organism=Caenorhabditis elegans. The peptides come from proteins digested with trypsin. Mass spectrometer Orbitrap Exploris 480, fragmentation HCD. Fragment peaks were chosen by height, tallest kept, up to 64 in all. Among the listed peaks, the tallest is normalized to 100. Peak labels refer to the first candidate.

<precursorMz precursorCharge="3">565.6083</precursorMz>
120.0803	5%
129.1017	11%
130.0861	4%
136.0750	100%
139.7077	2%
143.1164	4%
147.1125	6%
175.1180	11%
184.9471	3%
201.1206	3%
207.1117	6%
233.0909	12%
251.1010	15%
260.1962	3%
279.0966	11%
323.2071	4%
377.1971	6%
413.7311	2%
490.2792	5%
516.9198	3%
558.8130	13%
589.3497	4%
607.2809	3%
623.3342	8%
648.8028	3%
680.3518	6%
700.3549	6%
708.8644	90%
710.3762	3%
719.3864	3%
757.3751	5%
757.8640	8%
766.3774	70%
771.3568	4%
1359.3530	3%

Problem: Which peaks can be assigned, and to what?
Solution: 175.1180: y1 +R; 377.1971: y3 +AM; 490.2792: y4 +L; 589.3497: y5 +V; 558.8130: y9++; 623.3342: y10++ +E; 680.3518: y11++ +N; 708.8644: y12++ +G; 766.3774: y13++ +D; 279.0966: b2 +YD; 700.3549: y12-NH3++; 757.3751: y13-H2O++; 757.8640: y13-NH3++; 251.1010: a2; 136.0750: imm(Y)

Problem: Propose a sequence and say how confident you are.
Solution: YDGNEIREEVLAMR 0.99

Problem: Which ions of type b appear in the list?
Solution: b2.

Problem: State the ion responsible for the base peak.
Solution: m/z 136.0750 is due to imm(Y), that is, the immonium ion of tyrosine.

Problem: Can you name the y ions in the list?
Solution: y1, y3, y4, y5, y9, y10, y11, y12 and y13.

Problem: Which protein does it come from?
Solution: NAD-dependent protein deacetylase sir-2.1 (sir-2.1, Q21921), residues 270 to 283.